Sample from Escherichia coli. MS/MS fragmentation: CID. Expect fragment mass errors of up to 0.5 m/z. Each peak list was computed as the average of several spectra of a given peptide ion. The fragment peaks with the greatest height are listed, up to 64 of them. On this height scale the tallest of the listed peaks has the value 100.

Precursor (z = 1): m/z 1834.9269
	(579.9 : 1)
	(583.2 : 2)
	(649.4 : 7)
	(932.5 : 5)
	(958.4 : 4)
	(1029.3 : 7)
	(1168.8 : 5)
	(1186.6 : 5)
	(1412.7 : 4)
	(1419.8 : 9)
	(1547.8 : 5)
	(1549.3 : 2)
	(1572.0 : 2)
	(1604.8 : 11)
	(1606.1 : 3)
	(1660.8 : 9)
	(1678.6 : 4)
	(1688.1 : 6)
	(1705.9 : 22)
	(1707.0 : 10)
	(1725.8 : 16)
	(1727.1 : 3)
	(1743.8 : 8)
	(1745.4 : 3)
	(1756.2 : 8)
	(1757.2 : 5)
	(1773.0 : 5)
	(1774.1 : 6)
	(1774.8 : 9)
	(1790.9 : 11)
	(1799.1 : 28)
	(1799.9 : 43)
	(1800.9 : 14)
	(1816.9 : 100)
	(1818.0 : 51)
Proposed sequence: ETGKPIYNAIVWQC[Carbamidomethyl]R [0.99]
Molecular formula: C82H127N23O23S
Share of listed intensity explained: 41%
Bonds covered: 7 of 14
Source protein: Glycerol kinase (glpK, P0A6F3)
Position in protein: 93-107
Taxon: Escherichia coli
Identified fragments: y7+ at 932.5, b11+ at 1186.6, y11+ at 1419.8, y12+ at 1547.8, y13+ at 1604.8, b14+ at 1660.8, y14+ at 1705.9, y14+ iso1 at 1707.0, prec-H2O+ at 1816.9